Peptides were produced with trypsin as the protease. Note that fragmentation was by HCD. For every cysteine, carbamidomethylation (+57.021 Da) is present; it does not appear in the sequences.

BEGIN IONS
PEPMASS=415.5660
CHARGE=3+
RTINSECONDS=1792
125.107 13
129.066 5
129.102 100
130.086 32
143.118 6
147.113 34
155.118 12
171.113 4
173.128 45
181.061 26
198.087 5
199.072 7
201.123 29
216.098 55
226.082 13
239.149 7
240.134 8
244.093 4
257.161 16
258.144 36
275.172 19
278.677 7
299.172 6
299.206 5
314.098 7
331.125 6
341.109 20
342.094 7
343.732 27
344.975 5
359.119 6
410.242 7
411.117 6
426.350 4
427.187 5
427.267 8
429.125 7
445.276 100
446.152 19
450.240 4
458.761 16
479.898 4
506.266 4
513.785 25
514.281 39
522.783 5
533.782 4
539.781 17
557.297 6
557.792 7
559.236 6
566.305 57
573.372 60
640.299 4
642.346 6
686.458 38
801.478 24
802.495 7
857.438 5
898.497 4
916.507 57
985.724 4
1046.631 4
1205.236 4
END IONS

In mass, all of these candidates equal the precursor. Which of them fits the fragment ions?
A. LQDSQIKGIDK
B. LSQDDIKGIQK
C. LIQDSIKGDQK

LSQDDIKGIQK, option B.

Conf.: 0.99
Fragment assignments:
y1-H2O 129.102
y1-NH3 130.086
internal-GI-CO 143.118
y1 147.113
internal-GI 171.113
a2 173.128
internal-SQ-H2O 198.087
b2 201.123
internal-SQ 216.098
internal-QD 244.093
y2-H2O 257.161
y2-NH3 258.144
y2 275.172
y5-NH3 2+ 278.677
internal-GIQ 299.172
internal-IKG 299.206
internal-SQD 331.125
y6 2+ 343.732
internal-QDD 359.119
b4-NH3 427.187
y4-H2O 427.267
y4 445.276
internal-SQDD 446.152
y8 2+ 458.761
y9-H2O 2+ 513.785
y9 2+ 522.783
y10-H2O 2+ 557.297
y10-NH3 2+ 557.792
b5 559.236
y10 2+ 566.305
y5 573.372
y6 686.458
y7 801.478
b8 857.438
y8-H2O 898.497
y8 916.507